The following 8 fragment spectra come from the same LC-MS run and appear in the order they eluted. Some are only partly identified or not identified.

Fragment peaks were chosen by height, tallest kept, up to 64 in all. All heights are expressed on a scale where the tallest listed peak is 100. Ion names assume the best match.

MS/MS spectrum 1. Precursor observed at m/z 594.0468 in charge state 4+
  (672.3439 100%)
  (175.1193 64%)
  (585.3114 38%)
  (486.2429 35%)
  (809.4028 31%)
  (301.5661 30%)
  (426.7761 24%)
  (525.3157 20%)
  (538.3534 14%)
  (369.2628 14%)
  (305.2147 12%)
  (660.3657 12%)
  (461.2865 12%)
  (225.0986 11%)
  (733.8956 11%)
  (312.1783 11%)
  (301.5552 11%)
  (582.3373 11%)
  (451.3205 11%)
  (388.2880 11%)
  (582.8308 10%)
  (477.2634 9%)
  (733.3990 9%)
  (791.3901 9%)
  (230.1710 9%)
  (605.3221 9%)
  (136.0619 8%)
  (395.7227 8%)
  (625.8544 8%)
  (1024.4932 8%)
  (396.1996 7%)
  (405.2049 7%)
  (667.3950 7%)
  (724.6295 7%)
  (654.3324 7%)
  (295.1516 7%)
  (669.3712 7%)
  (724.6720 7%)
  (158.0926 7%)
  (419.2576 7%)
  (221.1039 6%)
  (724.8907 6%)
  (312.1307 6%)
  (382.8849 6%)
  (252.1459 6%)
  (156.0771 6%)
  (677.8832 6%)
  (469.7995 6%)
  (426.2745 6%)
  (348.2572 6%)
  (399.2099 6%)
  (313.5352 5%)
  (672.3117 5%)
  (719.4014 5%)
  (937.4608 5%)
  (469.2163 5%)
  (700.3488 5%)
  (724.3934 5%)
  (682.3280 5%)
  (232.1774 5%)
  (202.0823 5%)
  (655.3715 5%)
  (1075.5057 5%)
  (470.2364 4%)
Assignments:
* 672.3439 = y6
* 175.1193 = y1
* 585.3114 = y5
* 486.2429 = y4
* 809.4028 = y7
* 426.7761 = b2++
* 525.3157 = b4-H3PO4++
* 369.2628 = b1++
* 305.2147 = whole tag
* 461.2865 = b3-H3PO4++
* 225.0986 = int HS
* 733.8956 = b8-H3PO4++ 13C
* 312.1783 = y2
* 582.3373 = b5-H3PO4++
* 733.3990 = b8-H3PO4++
* 791.3901 = y7-H2O
* 625.8544 = b6-H3PO4++
* 1024.4932 = y9
* 396.1996 = y7-H2O++
* 405.2049 = y7++
* 654.3324 = y6-H2O
* 295.1516 = y2-NH3
* 669.3712 = b7-H3PO4++
* 158.0926 = y1-NH3
* 312.1307 = int SSH
* 399.2099 = y3
* 937.4608 = y8
* 469.2163 = y4-NH3
* 202.0823 = int NS
Hits:
* (+304.21)-K(+304.21)DS(+79.97)QNSSQHSVSSHR with an M+1 precursor [99%]
PTMs: a TMTpro tag on the N-terminus, a TMTpro tag on K1 and phosphorylation on S3 | Elemental formula: C81[13C]14H157N28[15N]4O36P | Stretches of unproven order: S3-S6

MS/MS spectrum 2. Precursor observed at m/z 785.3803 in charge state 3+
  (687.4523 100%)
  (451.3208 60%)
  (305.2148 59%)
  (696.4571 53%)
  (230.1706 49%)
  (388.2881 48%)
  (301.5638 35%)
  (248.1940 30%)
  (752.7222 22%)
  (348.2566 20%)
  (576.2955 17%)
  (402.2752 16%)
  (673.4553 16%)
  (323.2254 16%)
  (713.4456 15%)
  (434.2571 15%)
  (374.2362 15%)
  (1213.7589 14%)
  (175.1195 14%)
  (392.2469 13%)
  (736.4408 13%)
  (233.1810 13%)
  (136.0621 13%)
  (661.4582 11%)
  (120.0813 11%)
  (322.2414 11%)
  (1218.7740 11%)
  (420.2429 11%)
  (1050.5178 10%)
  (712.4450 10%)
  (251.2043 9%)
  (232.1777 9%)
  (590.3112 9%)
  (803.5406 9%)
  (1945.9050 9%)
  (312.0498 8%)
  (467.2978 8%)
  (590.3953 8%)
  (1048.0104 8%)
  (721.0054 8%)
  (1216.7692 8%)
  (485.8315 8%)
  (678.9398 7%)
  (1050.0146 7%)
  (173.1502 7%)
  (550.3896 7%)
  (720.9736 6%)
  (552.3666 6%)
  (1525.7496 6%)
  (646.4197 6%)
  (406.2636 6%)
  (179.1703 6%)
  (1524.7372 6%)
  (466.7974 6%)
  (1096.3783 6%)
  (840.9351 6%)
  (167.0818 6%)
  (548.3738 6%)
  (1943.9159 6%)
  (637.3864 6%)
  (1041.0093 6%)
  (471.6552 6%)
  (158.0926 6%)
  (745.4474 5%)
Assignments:
* 451.3208 = y1
* 305.2148 = whole tag
* 576.2955 = b3-H3PO4
* 402.2752 = y4++
* 392.2469 = b1
* 803.5406 = y4
* 467.2978 = y5++ 13C
* 590.3953 = y2-NH3
* 466.7974 = y5++
Hits:
* (+304.21)-SS(+79.97)DWSSEEEEPVRK(+304.21) with an M+1 precursor [65%]
* (+304.21)-SSDWS(+79.97)SEEEEPVRK(+304.21) with an M+1 precursor [10%]
* (+304.21)-S(+79.97)SDWSSEEEEPVRK(+304.21) with an M+1 precursor [5%]
* (+304.21)-SSDWSS(+79.97)EEEEPVRK(+304.21) with an M+1 precursor [5%]

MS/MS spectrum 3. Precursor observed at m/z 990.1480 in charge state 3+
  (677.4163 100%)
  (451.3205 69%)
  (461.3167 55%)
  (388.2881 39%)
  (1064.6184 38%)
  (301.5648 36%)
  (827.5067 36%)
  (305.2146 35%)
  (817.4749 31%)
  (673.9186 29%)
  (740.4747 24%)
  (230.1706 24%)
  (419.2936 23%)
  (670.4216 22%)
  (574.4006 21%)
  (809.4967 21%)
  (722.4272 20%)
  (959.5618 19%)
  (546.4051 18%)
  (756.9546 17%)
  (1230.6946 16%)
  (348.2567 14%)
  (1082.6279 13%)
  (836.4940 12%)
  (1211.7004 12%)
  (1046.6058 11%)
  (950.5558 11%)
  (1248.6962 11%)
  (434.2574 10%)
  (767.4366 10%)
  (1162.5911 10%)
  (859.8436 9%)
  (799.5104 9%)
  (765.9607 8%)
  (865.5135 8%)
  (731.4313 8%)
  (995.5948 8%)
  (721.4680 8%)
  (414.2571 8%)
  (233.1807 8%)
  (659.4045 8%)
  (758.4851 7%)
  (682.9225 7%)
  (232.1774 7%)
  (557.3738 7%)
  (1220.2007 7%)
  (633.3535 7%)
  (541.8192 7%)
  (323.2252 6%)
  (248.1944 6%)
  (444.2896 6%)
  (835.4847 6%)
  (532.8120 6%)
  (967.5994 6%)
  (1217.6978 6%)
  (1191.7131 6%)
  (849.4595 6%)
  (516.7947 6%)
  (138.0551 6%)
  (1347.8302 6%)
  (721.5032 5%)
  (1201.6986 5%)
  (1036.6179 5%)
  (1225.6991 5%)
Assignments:
* 677.4163 = y3
* 451.3205 = y1
* 461.3167 = b1
* 827.5067 = b5-H3PO4
* 305.2146 = whole tag
* 817.4749 = y5-H3PO4
* 673.9186 = y7-H3PO4++
* 740.4747 = b4-H2O
* 574.4006 = b2
* 546.4051 = a2
* 1162.5911 = b8-H3PO4
* 995.5948 = b7-H3PO4
* 414.2571 = b5-H3PO4++
* 659.4045 = y3-H2O
* 758.4851 = b4
* 557.3738 = b2-NH3
Hits:
* (+304.21)-RLPSS(+79.97)PAS(+79.97)PS(+79.97)PK(+304.21)GT(+79.97)PEK(+304.21) [85%]
PTMs: a TMTpro tag on the N-terminus, phosphorylation on S5, phosphorylation on S8, phosphorylation on S10, a TMTpro tag on K12, phosphorylation on T14 and a TMTpro tag on K17 | Elemental formula: C99[13C]21H205N25[15N]6O46P4 | Precursor error: +3.0 ppm | Stretches of unproven order: P3-S4, S5-T14, P15-E16

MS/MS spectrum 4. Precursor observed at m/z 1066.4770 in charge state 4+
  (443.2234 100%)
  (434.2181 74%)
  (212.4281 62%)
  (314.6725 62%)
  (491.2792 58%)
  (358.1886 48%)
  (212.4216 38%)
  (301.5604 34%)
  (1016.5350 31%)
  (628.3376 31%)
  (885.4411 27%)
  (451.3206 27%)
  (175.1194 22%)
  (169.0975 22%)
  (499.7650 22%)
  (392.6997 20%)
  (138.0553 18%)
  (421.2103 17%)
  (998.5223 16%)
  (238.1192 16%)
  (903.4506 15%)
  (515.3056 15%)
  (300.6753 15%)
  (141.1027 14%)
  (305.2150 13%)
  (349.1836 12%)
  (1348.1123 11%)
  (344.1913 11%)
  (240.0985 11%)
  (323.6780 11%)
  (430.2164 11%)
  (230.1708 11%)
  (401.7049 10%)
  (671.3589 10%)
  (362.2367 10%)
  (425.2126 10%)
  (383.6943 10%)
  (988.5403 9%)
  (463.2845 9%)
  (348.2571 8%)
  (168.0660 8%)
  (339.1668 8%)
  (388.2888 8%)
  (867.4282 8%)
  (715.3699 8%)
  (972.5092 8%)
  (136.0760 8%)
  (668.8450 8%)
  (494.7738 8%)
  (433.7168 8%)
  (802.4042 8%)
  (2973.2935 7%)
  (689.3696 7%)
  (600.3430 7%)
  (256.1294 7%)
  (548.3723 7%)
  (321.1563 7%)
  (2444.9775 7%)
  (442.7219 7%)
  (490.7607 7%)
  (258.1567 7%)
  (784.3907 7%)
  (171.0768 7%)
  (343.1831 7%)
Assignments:
* 443.2234 = b6-H2O++
* 314.6725 = b3++
* 491.2792 = b2
* 358.1886 = b4++
* 1016.5350 = b7
* 628.3376 = b3
* 885.4411 = b6-H2O
* 175.1194 = y1
* 169.0975 = int PA
* 499.7650 = b7-H2O++
* 392.6997 = b5-H2O++
* 998.5223 = b7-H2O
* 238.1192 = int PAS-H2O
* 903.4506 = b6
* 515.3056 = y4
* 141.1027 = int PA-CO
* 305.2150 = whole tag
* 349.1836 = b4-H2O++
* 401.7049 = b5++
* 671.3589 = y6-H2O
* 362.2367 = b1
* 988.5403 = a7
* 463.2845 = a2
* 715.3699 = b4
* 136.0760 = imm(Y)
* 802.4042 = b5
* 689.3696 = y6
* 600.3430 = a3
* 256.1294 = int PAS
* 258.1567 = y4++
* 784.3907 = b5-H2O
Hits:
* (+304.21)-GEHSSTLPAST(+79.97)PSYTSGTS(+79.97)PTSLSSLEEDSDSSPSRR with an M+1 precursor [10%]
* (+304.21)-GEHSSTLPAS(+79.97)T(+79.97)PSYTSGTSPTSLSSLEEDSDSSPSRR with an M+1 precursor [5%]
* (+304.21)-GEHSSTLPAST(+79.97)PSYTSGTSPTSLSSLEEDS(+79.97)DSSPSRR with an M+1 precursor [5%]
* (+304.21)-GEHSSTLPAS(+79.97)TPSYTSGTS(+79.97)PTSLSSLEEDSDSSPSRR with an M+1 precursor [5%]

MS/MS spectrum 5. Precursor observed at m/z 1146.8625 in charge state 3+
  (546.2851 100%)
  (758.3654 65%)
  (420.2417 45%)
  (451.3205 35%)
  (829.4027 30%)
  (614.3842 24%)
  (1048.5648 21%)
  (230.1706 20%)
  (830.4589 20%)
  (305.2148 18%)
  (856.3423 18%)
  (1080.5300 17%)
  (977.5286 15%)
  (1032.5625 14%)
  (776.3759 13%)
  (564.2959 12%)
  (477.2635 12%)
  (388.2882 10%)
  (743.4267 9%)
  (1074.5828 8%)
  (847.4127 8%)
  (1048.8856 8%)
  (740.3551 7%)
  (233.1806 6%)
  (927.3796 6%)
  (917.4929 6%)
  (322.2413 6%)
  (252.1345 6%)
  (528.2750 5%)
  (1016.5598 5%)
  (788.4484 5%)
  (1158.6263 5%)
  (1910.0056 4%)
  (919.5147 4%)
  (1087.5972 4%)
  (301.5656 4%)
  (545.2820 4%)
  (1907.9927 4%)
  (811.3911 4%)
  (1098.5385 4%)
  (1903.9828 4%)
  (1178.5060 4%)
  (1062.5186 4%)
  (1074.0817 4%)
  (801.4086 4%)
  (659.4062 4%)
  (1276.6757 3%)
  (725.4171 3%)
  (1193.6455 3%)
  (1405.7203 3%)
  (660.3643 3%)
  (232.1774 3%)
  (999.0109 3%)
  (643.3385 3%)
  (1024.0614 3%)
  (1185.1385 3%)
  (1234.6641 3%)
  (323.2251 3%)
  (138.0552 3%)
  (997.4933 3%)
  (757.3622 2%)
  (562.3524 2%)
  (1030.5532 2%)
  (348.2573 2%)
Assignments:
* 451.3205 = y1
* 614.3842 = y2
* 305.2148 = whole tag
* 743.4267 = y3
* 1087.5972 = y6
* 725.4171 = y3-H2O
Hits:
* (+304.21)-T(+79.97)PSADLFHYDSM(+15.99)NAVNWGMREYK(+304.21) with an M+2 precursor [25%]
* (+304.21)-TPSADLFHYDS(+79.97)M(+15.99)N(+0.98)AVNWGMREYK(+304.21) with an M+1 precursor [15%]
* (+304.21)-TPSADLFHY(+79.97)DSM(+15.99)NAVNWGMREYK(+304.21) with an M+2 precursor [10%]
* (+304.21)-TPS(+79.97)ADLFHYDSM(+15.99)NAVNWGMREYK(+304.21) with an M+2 precursor [5%]

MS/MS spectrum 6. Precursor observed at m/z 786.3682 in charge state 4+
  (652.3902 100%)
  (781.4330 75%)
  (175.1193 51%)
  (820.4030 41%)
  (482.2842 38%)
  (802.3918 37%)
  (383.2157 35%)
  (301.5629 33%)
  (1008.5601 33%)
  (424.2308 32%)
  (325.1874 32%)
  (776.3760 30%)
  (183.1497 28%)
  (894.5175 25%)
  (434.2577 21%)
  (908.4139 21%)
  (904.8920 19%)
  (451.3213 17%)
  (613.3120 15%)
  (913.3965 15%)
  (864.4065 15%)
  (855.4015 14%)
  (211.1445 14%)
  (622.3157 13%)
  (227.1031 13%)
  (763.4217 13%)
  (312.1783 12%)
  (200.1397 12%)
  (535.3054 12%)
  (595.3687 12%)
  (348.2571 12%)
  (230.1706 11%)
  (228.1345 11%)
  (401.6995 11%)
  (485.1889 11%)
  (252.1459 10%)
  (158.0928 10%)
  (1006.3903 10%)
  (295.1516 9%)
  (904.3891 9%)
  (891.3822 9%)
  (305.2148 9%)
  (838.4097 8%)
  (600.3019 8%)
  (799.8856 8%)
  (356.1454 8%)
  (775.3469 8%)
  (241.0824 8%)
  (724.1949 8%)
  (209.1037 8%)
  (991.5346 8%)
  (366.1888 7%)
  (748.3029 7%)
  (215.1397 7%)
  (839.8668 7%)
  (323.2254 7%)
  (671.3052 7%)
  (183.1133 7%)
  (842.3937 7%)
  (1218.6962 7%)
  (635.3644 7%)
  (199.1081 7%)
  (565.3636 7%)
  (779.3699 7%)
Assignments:
* 652.3902 = y6
* 781.4330 = y7
* 175.1193 = y1
* 820.4030 = b5-H2O
* 482.2842 = y4
* 383.2157 = y3
* 1008.5601 = y9
* 325.1874 = int PLN
* 183.1497 = int PL-CO
* 894.5175 = y8
* 434.2577 = b1
* 913.3965 = b13-H3PO4++
* 211.1445 = int PL
* 227.1031 = int PE
* 763.4217 = y7-H2O
* 312.1783 = y2
* 200.1397 = int LN-CO
* 535.3054 = b2
* 595.3687 = y5
* 228.1345 = int LN
* 485.1889 = int PEEE
* 158.0928 = y1-NH3
* 295.1516 = y2-NH3
* 305.2148 = whole tag
* 838.4097 = b5
* 356.1454 = int PEE
* 209.1037 = int AH
* 991.5346 = y9-NH3
* 366.1888 = y3-NH3
* 671.3052 = b9-H3PO4++
* 1218.6962 = y11
* 635.3644 = y6-NH3
* 199.1081 = int PE-CO
Hits:
* (+304.21)-ETTSDPS(+79.97)RT(+79.97)PEEEPLNLEGLVAHR with an M+1 precursor [40%]
* (+304.21)-ETT(+79.97)SDPSRT(+79.97)PEEEPLNLEGLVAHR with an M+1 precursor [20%]
* (+304.21)-ETTS(+79.97)DPSRT(+79.97)PEEEPLNLEGLVAHR with an M+1 precursor [20%]
* (+304.21)-ETT(+79.97)SDPS(+79.97)RTPEEEPLNLEGLVAHR with an M+1 precursor [5%]

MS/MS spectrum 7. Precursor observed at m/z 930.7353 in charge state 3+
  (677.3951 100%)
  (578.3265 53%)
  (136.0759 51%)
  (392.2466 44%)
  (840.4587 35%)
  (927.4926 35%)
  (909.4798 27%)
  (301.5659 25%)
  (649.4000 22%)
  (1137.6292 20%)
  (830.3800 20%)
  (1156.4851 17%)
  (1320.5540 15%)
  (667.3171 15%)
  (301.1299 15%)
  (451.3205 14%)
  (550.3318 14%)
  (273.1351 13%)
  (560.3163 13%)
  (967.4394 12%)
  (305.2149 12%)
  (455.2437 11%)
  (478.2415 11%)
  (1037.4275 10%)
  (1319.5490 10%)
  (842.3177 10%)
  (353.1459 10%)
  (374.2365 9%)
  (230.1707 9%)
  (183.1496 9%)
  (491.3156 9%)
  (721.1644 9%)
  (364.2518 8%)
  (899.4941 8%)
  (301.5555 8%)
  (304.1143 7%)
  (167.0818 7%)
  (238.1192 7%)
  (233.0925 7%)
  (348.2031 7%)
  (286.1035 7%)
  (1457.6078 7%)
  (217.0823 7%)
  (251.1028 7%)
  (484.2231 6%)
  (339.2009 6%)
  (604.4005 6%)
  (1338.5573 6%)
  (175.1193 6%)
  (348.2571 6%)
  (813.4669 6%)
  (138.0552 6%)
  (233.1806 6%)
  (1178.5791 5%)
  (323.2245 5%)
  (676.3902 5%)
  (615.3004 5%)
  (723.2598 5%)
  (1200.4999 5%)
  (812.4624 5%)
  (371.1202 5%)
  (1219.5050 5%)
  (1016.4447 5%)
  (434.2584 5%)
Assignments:
* 677.3951 = b3
* 578.3265 = b2
* 136.0759 = imm(Y)
* 392.2466 = b1
* 840.4587 = b4
* 927.4926 = b5
* 909.4798 = b5-H2O
* 649.4000 = a3
* 1137.6292 = b7
* 550.3318 = a2
* 560.3163 = b2-H2O
* 305.2149 = whole tag
* 364.2518 = a1
* 899.4941 = a5
* 304.1143 = y3-H2O
* 233.0925 = int YS-H2O
* 348.2031 = int PLH
* 217.0823 = y2-H2O
* 251.1028 = int YS
* 813.4669 = a4 13C
* 812.4624 = a4
Hits:
* (+304.21)-SWVYSPLHY(+79.97)SARPAS(+79.97)DGESDT with an M+1 precursor [35%]
* (+304.21)-SWVYSPLHYS(+79.97)ARPAS(+79.97)DGESDT with an M+1 precursor [25%]
* (+304.21)-SWVYSPLHY(+79.97)S(+79.97)ARPASDGESDT with an M+1 precursor [20%]
* (+304.21)-SWVYSPLHY(+79.97)SARPASDGES(+79.97)DT with an M+1 precursor [5%]

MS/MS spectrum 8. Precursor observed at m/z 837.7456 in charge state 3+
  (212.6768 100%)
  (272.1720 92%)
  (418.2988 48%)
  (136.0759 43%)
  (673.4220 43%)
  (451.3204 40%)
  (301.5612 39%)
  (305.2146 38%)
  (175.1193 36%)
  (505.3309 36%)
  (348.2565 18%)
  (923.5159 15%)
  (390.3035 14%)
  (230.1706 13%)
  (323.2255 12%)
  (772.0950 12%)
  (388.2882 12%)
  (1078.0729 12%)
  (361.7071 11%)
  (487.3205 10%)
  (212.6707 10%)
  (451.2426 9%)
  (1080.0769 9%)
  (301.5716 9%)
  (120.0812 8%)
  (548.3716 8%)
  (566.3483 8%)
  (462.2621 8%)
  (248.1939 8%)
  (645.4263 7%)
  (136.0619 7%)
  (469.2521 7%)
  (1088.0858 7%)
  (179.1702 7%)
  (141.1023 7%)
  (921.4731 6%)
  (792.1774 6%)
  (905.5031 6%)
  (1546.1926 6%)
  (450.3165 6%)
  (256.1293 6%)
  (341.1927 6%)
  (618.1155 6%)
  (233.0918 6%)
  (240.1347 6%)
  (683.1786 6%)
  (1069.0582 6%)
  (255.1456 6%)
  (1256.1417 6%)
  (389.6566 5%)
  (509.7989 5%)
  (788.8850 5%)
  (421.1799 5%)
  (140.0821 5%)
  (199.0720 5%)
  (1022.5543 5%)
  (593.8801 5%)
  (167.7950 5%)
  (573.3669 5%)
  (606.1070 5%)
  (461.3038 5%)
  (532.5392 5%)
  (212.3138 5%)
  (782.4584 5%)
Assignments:
* 272.1720 = y2
* 418.2988 = b1
* 136.0759 = imm(Y)
* 673.4220 = b4
* 305.2146 = whole tag
* 175.1193 = y1
* 505.3309 = b2
* 923.5159 = b6
* 390.3035 = a1
* 361.7071 = y6-H3PO4++
* 487.3205 = b2-H2O
* 645.4263 = a4
* 469.2521 = y4-H3PO4
* 905.5031 = b6-H2O
* 256.1293 = int SPA
* 341.1927 = y3-H3PO4
* 255.1456 = y2-NH3
Hits:
* (+304.21)-LSPAYSLGSLTGAS(+79.97)PRQS(+79.97)PR with an M+2 precursor [65%]
* (+304.21)-LSPAYSLGS(+79.97)LTGASPRQS(+79.97)PR with an M+2 precursor [15%]
* (+304.21)-LSPAYSLGSLT(+79.97)GASPRQS(+79.97)PR with an M+2 precursor [10%]

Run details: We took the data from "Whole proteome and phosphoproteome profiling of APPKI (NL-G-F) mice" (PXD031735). Sample origin: Mus musculus. Sample conditions: material: brain. Proteolytic enzyme: trypsin. Instrument: Q Exactive HF, HCD.